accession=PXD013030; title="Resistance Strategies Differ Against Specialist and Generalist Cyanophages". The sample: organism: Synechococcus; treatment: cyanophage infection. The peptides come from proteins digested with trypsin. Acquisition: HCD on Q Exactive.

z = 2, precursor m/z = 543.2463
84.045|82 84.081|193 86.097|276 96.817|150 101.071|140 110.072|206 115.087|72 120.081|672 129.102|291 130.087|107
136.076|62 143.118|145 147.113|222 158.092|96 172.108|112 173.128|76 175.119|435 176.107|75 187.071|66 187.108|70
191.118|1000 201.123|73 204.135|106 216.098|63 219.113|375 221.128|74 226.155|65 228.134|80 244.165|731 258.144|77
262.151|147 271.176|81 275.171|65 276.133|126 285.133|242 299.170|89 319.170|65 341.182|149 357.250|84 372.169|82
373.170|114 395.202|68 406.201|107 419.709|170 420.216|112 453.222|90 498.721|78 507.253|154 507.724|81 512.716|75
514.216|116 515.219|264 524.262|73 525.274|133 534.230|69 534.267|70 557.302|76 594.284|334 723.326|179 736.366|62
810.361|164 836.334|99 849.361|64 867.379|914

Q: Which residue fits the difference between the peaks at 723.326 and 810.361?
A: The separation is 87.035, consistent with serine (S) at residue mass 87.032.

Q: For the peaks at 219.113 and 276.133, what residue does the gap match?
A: They sit 57.020 apart, and that matches glycine (G) (residue mass 57.021).

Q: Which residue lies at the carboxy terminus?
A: Residue: arginine (R).

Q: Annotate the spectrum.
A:
m/z 84.05: imm. E-H2O
m/z 120.08: imm. F
m/z 158.09: y1-NH3
m/z 175.12: y1
m/z 191.12: a2
m/z 219.11: b2
m/z 276.13: b3
m/z 319.17: y3
m/z 420.22: y4
m/z 498.72: y10-H2O^2
m/z 507.25: y5
m/z 507.72: y10^2
m/z 594.28: y6
m/z 723.33: y7
m/z 810.36: y8
m/z 836.33: b9-H2O
m/z 849.36: y9-H2O
m/z 867.38: y9

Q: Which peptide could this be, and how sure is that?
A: AFGSESSTSGR, probability 99%

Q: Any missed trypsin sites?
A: None.

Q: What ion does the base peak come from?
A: The peak at m/z 191.118 is a2: the first 2 residues (AF), charge 1+, minus CO.

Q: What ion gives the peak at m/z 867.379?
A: m/z 867.379 is labelled y9, which refers to the last 9 residues (GSESSTSGR), charge 1+.